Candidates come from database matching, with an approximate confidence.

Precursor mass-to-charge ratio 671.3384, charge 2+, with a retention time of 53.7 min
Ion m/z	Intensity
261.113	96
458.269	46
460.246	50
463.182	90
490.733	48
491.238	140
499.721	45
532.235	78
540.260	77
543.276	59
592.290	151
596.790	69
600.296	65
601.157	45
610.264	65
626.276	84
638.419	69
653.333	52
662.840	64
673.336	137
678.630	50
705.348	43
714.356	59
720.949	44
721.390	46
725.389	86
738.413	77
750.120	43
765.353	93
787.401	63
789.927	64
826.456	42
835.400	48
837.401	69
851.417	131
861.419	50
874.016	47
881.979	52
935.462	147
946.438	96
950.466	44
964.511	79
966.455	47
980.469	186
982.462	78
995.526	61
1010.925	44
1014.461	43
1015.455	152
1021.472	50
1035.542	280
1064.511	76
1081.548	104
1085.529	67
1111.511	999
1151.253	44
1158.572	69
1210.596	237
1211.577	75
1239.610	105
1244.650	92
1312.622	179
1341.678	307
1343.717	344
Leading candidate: PYSDKLFEMVL - near certain, 99%
Chemical formula: C63H96N12O18S
Calculated monoisotopic mass: 1340.6686 Da
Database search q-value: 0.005
Protein match: MICOS complex subunit MIC60 (IMMT, Q16891)
Position in protein: 80-90
Annotation: y4 at 491.238, y9 at 1081.548, y10 at 1244.650, b2 at 261.113, b4 at 463.182, b7 at 851.417, b8 at 980.469, b8 2+ at 490.733, b9 at 1111.511, b10 at 1210.596, y9-NH3 at 1064.511, b10-H2O 2+ at 596.790, parent-NH3 2+ at 662.840, parent at 1341.678

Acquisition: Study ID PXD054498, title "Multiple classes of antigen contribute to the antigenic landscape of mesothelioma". Biological source: Homo sapiens. The study maps the HLA class I immunopeptidome of mesothelioma to find candidate vaccine antigens such as cancer-testis antigens, endogenous retrovirus peptides and modified peptides. This deposit holds four pleural effusion cell samples, one per patient with epithelioid mesothelioma, each analysed once; there is no control group. Pleural effusion cells lysed; HLA class I complexes immunoprecipitated with W6/32 on Protein A resin, eluted with 10% acetic acid, filtered through a 5 kDa cutoff; Evosep One Whisper 20 SPD, timsTOF Pro 2 DDA with iRT peptides. No protease was used to prepare these peptides. MS instrument: Bruker Daltonics timsTOF series.